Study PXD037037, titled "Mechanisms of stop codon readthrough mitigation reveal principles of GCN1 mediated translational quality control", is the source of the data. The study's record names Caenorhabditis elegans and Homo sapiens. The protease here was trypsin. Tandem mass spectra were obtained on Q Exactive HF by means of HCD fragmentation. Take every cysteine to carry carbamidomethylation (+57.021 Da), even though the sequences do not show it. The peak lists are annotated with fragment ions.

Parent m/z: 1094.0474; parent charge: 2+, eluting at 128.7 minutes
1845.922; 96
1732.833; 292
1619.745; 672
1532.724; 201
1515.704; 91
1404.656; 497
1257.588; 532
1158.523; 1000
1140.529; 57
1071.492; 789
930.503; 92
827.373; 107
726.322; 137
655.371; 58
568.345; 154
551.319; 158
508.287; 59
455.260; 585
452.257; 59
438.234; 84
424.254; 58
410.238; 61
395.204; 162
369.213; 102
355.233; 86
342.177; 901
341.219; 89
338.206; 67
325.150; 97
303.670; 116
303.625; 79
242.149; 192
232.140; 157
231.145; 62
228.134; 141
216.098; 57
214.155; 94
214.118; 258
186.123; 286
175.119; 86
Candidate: not identified